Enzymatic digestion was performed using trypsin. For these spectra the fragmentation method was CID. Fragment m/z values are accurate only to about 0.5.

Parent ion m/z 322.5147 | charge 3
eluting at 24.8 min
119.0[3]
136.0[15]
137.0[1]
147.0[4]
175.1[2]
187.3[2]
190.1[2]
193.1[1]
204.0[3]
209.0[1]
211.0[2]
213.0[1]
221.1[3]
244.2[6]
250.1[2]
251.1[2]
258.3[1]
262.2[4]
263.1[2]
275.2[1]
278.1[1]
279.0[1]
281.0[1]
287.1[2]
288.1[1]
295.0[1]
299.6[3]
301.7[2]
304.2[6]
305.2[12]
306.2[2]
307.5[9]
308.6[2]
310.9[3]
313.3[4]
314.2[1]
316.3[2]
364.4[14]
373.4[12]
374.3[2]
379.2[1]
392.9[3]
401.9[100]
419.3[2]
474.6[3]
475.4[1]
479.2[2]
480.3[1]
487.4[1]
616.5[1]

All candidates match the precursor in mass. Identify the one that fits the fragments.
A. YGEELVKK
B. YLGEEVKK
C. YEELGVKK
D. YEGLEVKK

A
The b and y ion matches total 12 for A, 6 for B, 5 for C and 7 for D.

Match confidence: 99%
Annotation: 136.0 Imm-Y, 147.0 y1, 221.1 b2, 244.2 y4^2, 364.4 y6-18^2, 373.4 y6^2, 401.9 y7^2, 479.2 b4